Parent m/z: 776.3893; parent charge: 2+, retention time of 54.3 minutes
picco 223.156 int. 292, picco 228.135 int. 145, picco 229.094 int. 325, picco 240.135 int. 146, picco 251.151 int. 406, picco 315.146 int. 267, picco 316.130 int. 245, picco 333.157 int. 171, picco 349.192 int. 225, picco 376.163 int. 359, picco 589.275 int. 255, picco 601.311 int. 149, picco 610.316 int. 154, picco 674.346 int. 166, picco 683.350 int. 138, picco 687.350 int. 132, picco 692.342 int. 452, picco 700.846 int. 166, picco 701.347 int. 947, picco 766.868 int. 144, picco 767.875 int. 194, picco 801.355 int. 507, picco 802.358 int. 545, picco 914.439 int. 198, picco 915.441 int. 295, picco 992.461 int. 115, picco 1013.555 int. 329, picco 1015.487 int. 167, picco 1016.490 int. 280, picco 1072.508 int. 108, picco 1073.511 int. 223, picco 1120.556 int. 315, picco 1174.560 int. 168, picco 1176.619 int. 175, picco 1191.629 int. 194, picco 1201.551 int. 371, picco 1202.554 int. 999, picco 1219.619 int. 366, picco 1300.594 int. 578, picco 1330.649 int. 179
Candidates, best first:
#1 NNFYPREAKVQW (prob. 0.99)
Monoisotopic mass: 1550.7630 Da
Precursor mass error: +0.7 ppm
Matched intensity: 32%
Measured neutral mass: 1550.764 Da
Stretches of unproven order: P5-A8
Peak labels:
m/z 333.157: y(2)
m/z 1013.555: y(8)
m/z 1176.619: y(9)
m/z 229.094: b(2)
m/z 376.163: b(3)
m/z 992.461: b(8)
m/z 1120.556: b(9)
m/z 1219.619: b(10)
m/z 610.316: b(10)²⁺
m/z 674.346: b(11)²⁺
m/z 315.146: y(2)-H2O
m/z 316.130: y(2)-NH3
m/z 601.311: b(10)-H2O²⁺
m/z 1330.649: b(11)-NH3
m/z 1191.629: a(10)
m/z 767.875: precursor-NH3²⁺

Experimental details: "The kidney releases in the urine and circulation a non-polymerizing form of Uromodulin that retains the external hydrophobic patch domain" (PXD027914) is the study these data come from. Sample organism: Homo sapiens. The sample: method: Orbitrap Fusion Lumos, chymotrypsin digest, EThcD. Proteins were subjected to digestion with chymotrypsin. Fragment ions were generated by HCD.